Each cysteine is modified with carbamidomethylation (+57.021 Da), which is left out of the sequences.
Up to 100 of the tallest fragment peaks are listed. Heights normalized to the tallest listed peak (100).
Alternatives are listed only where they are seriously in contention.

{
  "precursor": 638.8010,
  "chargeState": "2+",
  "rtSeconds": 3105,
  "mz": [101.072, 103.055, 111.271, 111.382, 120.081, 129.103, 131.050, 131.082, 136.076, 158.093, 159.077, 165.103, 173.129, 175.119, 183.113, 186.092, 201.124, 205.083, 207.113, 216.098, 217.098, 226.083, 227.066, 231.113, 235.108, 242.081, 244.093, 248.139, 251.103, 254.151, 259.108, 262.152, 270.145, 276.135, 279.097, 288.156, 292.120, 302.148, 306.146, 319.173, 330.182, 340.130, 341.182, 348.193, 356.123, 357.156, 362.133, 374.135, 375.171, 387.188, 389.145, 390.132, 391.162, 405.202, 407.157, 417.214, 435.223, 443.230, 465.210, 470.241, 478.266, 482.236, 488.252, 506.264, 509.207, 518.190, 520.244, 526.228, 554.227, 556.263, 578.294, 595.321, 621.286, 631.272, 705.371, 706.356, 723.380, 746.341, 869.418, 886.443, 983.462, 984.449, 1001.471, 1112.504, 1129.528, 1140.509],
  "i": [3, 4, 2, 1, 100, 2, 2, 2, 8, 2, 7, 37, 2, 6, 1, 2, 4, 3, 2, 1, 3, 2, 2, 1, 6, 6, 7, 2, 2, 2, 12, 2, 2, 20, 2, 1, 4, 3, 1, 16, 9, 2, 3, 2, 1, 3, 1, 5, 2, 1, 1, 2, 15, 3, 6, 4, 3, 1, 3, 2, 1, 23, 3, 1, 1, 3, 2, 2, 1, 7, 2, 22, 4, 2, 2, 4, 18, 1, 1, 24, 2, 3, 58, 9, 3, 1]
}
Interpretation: FQDYQLYGSR, probability 99%
Elemental formula: C58H81N15O18 | Calculated monoisotopic mass: 1275.5884 Da | Matched intensity: 72% | Bonds covered: 9 of 9 | Order taken from the database: none
Assignments: {"y1+": 175.119, "y2+": 262.152, "y3+": 319.173, "y4+": 482.236, "y5+": 595.321, "y6+": 723.380, "y7+": 886.443, "y8+": 1001.471, "y9+": 1129.528, "b2+": 276.135, "b3+": 391.162, "b4+": 554.227, "y1-NH3+": 158.093, "y3-NH3+": 302.148, "y4-NH3+": 465.210, "y5-NH3+": 578.294, "y6-H2O+": 705.371, "y6-NH3+": 706.356, "y7-NH3+": 869.418, "y8-H2O+": 983.462, "y8-NH3+": 984.449, "y9-NH3+": 1112.504, "y9-H2O++": 556.263, "b2-NH3+": 259.108, "b3-NH3+": 374.135, "a2+": 248.139, "a4+": 526.228, "int(QD-CO)": 216.098, "int(QD)": 244.093, "int(DY-CO)": 251.103, "int(DY)": 279.097, "int(QDY)": 407.157, "int(DYQL)": 520.244, "imm Q": 101.072, "imm F": 120.081, "imm Y": 136.076}

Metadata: The sample was sourced from Segatella baroniae B14. Peptides were generated by digestion with trypsin. Acquired on Q Exactive HF with HCD.